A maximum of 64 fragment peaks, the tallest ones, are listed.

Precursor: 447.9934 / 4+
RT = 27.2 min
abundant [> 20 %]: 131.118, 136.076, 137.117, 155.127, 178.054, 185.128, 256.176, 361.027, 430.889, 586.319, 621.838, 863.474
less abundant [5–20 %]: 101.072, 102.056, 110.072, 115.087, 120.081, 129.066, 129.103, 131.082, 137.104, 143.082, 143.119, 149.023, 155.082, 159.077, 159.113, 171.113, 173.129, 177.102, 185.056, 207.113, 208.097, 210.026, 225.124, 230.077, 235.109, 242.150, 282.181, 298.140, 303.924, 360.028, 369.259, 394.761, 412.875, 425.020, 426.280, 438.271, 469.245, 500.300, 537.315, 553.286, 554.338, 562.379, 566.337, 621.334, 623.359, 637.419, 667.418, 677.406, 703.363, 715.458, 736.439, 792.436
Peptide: LQAAYAGDK(+8)ADDIQK(+8)R(+10) [99%]
PTMs: a heavy SILAC label on K9, a heavy SILAC label on K15 and a heavy SILAC label on R16; Elemental formula: C57[13C]18H123N15[15N]8O26; Share of listed intensity explained: 32%; Protein match: Spectrin beta chain, non-erythrocytic 1 (SPTBN1, Q01082); Residues the ladder does not order: L1-Q2, G7-D8, I13-K15
Labelled peaks: Q immonium 101.072, Y immonium 136.076, y1 185.128, b2-NH3 225.124, b2 242.150, y12+++ 469.245, y8++ 500.300, y4 562.379, y10++ 586.319, y11++ 621.838, y5 677.406, y12++ 703.363, y6 792.436, y7 863.474

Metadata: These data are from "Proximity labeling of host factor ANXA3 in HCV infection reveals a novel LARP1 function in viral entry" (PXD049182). Sample details: organism: Homo sapiens; hepatitis C virus; strain: Huh7.5; material: cell lysate streptavidin pull-down; extract: biotinylated proteins, streptavidin enrichment, in-gel trypsin digest. The proteins were cleaved with trypsin. Instrument: Q Exactive (fragmentation by HCD).